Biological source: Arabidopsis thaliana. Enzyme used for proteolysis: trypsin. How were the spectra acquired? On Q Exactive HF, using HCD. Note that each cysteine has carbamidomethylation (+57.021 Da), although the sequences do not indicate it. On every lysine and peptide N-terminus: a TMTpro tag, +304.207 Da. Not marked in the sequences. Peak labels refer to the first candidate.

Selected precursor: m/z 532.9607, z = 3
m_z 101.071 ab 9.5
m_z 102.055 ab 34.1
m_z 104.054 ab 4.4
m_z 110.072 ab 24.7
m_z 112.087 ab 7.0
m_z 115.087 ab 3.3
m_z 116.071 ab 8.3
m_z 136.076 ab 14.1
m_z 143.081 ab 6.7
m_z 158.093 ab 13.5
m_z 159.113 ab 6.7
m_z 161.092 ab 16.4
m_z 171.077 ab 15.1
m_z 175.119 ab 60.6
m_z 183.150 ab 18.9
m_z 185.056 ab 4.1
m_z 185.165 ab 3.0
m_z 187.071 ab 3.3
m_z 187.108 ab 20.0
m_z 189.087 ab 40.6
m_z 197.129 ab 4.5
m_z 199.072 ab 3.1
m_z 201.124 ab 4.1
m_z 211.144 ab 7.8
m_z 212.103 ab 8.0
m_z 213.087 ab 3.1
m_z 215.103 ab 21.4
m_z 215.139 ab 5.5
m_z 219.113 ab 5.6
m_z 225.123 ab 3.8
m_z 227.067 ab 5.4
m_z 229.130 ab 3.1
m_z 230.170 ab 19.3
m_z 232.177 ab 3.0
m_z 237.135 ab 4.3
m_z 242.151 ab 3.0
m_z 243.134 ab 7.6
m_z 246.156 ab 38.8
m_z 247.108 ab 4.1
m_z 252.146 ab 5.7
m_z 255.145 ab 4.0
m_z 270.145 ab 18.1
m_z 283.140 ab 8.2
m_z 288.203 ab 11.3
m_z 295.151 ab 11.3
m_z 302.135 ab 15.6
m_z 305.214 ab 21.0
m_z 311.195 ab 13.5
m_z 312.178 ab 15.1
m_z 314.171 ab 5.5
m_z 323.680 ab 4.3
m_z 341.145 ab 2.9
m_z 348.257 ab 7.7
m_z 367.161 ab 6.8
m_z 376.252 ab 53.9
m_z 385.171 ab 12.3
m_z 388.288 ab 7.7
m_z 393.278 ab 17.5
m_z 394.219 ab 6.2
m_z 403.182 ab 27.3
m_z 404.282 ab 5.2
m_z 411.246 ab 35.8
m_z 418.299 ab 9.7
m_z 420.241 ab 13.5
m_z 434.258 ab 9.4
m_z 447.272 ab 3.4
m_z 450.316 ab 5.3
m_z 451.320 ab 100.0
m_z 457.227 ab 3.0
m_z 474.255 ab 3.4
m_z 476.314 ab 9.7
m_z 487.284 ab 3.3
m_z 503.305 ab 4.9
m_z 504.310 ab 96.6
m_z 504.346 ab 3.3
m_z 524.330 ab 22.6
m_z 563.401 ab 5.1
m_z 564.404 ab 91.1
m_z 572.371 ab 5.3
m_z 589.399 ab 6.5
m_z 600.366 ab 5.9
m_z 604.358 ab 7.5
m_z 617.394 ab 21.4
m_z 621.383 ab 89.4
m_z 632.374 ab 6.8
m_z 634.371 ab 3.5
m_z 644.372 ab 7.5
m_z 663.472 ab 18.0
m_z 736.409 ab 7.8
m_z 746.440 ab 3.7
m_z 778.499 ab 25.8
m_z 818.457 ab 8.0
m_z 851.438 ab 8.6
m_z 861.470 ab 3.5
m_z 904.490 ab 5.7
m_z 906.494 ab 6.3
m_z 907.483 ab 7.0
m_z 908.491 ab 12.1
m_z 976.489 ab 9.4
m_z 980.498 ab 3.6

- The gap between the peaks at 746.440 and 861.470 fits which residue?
  The two peaks differ by 115.030; this matches aspartate (D), residue mass 115.027.

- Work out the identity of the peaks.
  - y1 +R, 175.119
- y2 +H, 312.178
- y3 +V, 411.246
- y4 +I, 524.330
- y5 +P, 621.383
- y5++, 311.195
- y6 +D, 736.409
- y7 +D, 851.438
- b1 +A, 376.252
- b2 +Q, 504.310
- b3 +L, 617.394
- b4 +E, 746.440
- b5 +D, 861.470
- b6 +D, 976.489
- y1-NH3, 158.093
- y2-NH3, 295.151
- y3-NH3, 394.219
- y5-NH3, 604.358
- b2-NH3, 487.284
- b3-NH3, 600.366
- a1, 348.257
- a2, 476.314
- a3, 589.399
- internal PIVH, 447.272
- Q immonium, 101.071
- E immonium, 102.055
- H immonium, 110.072
- R-NH3 immonium, 112.087
- whole tag, 305.214

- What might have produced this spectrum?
  AQLEDDPIVHR (near certain, 99%)

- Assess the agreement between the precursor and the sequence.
  Error in ppm: +0.7 (calculated m/z 532.9603).

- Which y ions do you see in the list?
  y1, y2, y3, y4, y5, y6 and y7.

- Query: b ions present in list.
  b1, b2, b3, b4, b5 and b6.

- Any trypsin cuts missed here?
  None were missed.